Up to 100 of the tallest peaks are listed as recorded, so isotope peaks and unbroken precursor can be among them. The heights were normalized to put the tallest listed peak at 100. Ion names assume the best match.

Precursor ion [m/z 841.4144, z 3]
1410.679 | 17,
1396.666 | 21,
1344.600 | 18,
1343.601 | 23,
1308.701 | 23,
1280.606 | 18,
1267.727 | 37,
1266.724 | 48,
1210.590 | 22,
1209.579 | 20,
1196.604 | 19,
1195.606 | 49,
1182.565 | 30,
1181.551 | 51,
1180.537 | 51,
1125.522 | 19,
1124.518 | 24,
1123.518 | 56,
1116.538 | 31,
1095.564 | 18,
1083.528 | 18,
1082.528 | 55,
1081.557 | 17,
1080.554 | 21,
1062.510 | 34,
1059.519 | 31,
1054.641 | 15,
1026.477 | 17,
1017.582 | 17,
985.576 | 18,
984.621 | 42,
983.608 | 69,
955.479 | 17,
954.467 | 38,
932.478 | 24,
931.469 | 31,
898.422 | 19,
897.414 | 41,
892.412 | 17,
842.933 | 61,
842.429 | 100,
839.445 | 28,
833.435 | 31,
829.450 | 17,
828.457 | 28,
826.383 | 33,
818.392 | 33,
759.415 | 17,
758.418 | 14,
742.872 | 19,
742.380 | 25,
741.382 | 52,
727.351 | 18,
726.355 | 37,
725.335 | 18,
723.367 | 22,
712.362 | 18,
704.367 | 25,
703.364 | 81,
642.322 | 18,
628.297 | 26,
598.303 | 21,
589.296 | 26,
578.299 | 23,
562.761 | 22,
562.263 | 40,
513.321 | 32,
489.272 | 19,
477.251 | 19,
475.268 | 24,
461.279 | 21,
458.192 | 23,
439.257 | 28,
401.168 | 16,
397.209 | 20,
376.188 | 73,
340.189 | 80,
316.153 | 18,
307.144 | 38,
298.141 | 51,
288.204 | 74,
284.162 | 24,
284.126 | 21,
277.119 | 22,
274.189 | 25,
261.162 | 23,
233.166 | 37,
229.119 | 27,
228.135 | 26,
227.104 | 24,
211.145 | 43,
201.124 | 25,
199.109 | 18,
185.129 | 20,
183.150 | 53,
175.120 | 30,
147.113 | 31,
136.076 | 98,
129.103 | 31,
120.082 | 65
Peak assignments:
ion	m/z
y1	147.113
y2	307.144
y4	477.251
y5	578.299
y6	725.335
y7	826.383
y8	897.414
y10	1123.518
y10++	562.263
y11	1180.537
y12	1343.601
b2	185.129
b8	741.382
b11	1080.554
y1-H2O	129.103
y10-CH4SO	1059.519
y11-CH4SO	1116.538
b8-H2O	723.367
GPE internal	284.126
PEA internal	298.141
PIE internal	340.189
LGDD internal	401.168
VPIE internal	439.257
Y immonium	136.076
y10++ iso1	562.761
b8 iso1	742.380
y8 iso1	898.422
b11 iso1	1081.557
y10 iso1	1124.518
y10 iso2	1125.522
y12 iso1	1344.600
ID: ALGDDIGVPIEVYGPEATM[Oxidation]TGIC[Carbamidomethyl]K
Estimated confidence: very high, 99%
Modifications: oxidation on M19 and carbamidomethylation on C23 | Molecular formula: C109H176N26O38S2 | Matched intensity: 32% | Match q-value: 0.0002 | From protein: ATP-citrate synthase alpha chain protein 1 (ACLA-1, Q9SGY2) | Location: 390-413 | Organism: Arabidopsis thaliana | Precursor neutral mass: 2521.221 Da | Residues whose order the peaks leave open: A1-L2, G3-V8, P9-E11, P15-E16, G21-I22

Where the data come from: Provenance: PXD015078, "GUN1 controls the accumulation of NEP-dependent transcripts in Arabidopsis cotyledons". Biological source: Arabidopsis thaliana. Sample details: strain: Col-0; genotype: wild type; material: seedlings (cotyledons); treatment: none (no lincomycin); time: 6 days after sowing; extract: soluble protein fraction. Digestion protease: trypsin. The data come from Q Exactive.